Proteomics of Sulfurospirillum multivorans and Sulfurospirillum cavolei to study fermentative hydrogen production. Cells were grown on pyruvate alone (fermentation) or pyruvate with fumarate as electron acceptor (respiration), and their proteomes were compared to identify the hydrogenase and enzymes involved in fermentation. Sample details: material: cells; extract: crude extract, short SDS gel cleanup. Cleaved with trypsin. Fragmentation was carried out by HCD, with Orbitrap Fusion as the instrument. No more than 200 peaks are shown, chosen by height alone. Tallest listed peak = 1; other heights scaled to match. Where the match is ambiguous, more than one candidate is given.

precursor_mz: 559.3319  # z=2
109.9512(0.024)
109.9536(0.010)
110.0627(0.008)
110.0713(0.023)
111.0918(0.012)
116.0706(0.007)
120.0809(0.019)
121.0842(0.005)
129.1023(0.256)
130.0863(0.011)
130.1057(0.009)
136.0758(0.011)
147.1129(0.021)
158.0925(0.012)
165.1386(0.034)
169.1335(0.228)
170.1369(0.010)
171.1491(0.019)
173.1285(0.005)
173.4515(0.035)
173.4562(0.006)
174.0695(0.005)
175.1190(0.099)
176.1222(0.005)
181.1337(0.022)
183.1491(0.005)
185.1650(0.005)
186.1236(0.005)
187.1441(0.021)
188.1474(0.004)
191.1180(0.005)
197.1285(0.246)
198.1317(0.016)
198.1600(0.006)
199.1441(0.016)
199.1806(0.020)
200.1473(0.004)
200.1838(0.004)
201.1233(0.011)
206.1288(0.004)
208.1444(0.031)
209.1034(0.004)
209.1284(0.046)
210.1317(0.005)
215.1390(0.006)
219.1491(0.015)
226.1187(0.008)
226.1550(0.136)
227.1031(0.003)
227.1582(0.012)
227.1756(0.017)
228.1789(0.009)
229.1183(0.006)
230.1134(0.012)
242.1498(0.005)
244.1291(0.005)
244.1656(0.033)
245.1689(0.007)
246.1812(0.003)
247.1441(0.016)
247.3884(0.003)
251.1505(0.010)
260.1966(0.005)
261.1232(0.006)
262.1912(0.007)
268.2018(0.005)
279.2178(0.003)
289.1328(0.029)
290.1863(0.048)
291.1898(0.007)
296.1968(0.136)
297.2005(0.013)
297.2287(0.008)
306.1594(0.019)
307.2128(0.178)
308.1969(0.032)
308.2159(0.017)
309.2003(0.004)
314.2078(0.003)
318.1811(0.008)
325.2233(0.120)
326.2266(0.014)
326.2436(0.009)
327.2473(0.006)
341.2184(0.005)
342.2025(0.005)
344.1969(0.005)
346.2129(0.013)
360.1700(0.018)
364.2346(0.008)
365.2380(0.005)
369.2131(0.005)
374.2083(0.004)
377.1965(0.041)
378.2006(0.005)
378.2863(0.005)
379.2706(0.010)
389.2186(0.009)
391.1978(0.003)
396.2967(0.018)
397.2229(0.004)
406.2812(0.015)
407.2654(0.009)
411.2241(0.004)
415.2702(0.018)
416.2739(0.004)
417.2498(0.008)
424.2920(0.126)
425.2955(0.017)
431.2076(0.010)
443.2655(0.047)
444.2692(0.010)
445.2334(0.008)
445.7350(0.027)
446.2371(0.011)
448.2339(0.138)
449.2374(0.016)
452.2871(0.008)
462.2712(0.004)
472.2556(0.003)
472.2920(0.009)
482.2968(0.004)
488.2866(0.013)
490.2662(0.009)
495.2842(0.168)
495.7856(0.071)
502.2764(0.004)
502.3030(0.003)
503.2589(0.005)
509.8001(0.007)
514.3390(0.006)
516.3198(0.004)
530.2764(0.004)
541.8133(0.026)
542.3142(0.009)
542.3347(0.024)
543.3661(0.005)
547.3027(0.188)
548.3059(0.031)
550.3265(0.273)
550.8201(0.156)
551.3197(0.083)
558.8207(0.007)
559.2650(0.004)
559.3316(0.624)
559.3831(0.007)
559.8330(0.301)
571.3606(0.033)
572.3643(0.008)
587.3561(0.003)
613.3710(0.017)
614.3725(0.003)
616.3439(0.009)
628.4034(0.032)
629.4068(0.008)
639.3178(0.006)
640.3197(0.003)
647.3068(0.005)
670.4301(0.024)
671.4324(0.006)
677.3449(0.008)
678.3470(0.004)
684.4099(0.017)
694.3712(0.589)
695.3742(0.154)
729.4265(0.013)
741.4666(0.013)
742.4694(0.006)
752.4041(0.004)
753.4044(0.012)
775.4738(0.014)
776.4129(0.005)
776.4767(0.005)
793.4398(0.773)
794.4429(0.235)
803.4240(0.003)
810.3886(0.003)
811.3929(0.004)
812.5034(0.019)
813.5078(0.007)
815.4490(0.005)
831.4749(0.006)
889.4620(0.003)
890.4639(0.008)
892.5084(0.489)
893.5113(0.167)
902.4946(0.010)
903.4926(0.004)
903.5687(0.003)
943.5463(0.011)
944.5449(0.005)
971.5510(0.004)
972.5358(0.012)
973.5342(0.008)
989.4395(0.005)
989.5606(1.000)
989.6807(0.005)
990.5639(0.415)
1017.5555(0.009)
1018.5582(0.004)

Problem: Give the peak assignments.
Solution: 175.1190 = y1 +R, 306.1594 = y2 +M, 377.1965 = y3 +A, 448.2339 = y4 +A, 547.3027 = y5 +V, 694.3712 = y6 +F, 793.4398 = y7 +V, 397.2229 = y7++, 892.5084 = y8 +V, 989.5606 = y9 +P, 495.2842 = y9++, 226.1550 = b2 +KP, 325.2233 = b3 +V, 424.2920 = b4 +V, 571.3606 = b5 +F, 670.4301 = b6 +V, 741.4666 = b7 +A, 812.5034 = b8 +A, 943.5463 = b9 +M, 158.0925 = y1-NH3, 289.1328 = y2-NH3, 360.1700 = y3-NH3, 431.2076 = y4-NH3, 530.2764 = y5-NH3, 677.3449 = y6-NH3, 776.4129 = y7-NH3, 972.5358 = y9-NH3, 208.1444 = b2-H2O, 209.1284 = b2-NH3, 307.2128 = b3-H2O, 308.1969 = b3-NH3, 406.2812 = b4-H2O, 407.2654 = b4-NH3, 198.1600 = a2, 297.2287 = a3, 396.2967 = a4, 543.3661 = a5, 550.3265 = prec-H2O++, 550.8201 = prec-NH3++, 559.3316 = prec++, 169.1335 = PV-CO internal, 171.1491 = VV-CO internal, 197.1285 = PV internal, 199.1441 = VV internal, 219.1491 = VF-CO internal, 242.1498 = VAA internal, 247.1441 = VF internal, 296.1968 = PVV internal, 318.1811 = FVA internal, 346.2129 = VVF internal, 389.2186 = FVAA internal, 417.2498 = VFVA internal, 443.2655 = PVVF internal, 542.3347 = PVVFV internal, 613.3710 = PVVFVA internal, 120.0809 = imm. F, 121.0842 = imm. F 13C, 170.1369 = PV-CO internal 13C, 176.1222 = y1 13C, 198.1317 = PV internal 13C, 200.1473 = VV internal 13C, 210.1317 = b2-NH3 13C, 227.1582 = b2 13C, 297.2005 = PVV internal 13C, 308.2159 = b3-H2O 13C, 309.2003 = b3-NH3 13C, 326.2266 = b3 13C, 378.2006 = y3 13C, 425.2955 = b4 13C, 444.2692 = PVVF internal 13C, 449.2374 = y4 13C, 495.7856 = y9++ 13C, 548.3059 = y5 13C, 551.3197 = prec-NH3++ 13C, 559.8330 = prec++ 13C, 572.3643 = b5 13C, 614.3725 = PVVFVA internal 13C, 671.4324 = b6 13C, 678.3470 = y6-NH3 13C, 695.3742 = y6 13C, 742.4694 = b7 13C, 794.4429 = y7 13C, 813.5078 = b8 13C, 893.5113 = y8 13C, 944.5449 = b9 13C, 973.5342 = y9-NH3 13C, 990.5639 = y9 13C

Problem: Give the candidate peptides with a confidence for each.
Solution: KPVVFVAAMR
Assignment confidence: 0.99

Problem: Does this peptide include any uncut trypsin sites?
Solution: None were missed.

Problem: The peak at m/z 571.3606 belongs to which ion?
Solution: m/z 571.3606 is assigned as b5, that is, the first 5 residues (KPVVF), charge 1+.